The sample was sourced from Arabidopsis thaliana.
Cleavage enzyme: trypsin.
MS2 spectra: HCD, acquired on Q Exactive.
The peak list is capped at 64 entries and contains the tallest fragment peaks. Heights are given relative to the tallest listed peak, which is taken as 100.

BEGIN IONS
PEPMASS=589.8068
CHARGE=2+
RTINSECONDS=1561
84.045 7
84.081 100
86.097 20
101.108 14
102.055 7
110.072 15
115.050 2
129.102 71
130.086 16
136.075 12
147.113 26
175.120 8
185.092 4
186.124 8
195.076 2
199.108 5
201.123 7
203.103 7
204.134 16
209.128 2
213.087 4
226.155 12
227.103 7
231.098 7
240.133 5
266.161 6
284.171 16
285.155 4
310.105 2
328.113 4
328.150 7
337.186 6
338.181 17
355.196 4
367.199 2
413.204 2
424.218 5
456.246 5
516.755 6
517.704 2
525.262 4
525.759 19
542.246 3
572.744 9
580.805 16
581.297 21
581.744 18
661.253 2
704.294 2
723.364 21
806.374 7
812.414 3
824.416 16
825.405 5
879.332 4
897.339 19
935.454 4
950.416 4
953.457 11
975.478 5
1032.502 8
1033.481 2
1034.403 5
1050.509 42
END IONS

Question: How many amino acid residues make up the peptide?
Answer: Peptide length = 11 residues.

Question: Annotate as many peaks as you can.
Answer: {"147.113": "y1", "204.134": "y2", "367.199": "y3", "424.218": "y4", "525.262": "y5", "723.364": "y7", "824.416": "y8", "953.457": "y9", "1050.509": "y10", "525.759": "y10 2+", "226.155": "b2", "355.196": "b3", "456.246": "b4", "812.414": "b8", "975.478": "b9", "1032.502": "b10", "516.755": "b10 2+", "129.102": "y1-H2O", "130.086": "y1-NH3", "186.124": "y2-H2O", "935.454": "y9-H2O", "1033.481": "y10-NH3", "209.128": "b2-NH3", "337.186": "b3-H2O", "101.108": "a1", "580.805": "parent-H2O 2+", "581.297": "parent-NH3 2+", "185.092": "internal TT-H2O", "199.108": "internal TP", "203.103": "internal TT", "213.087": "internal ET-H2O", "227.103": "internal PE", "231.098": "internal ET", "328.150": "internal PET", "84.045": "E-H2O immonium", "84.081": "K-NH3 immonium", "102.055": "E immonium", "136.075": "Y immonium"}

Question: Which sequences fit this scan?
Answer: KPETPTTGYGK - 99%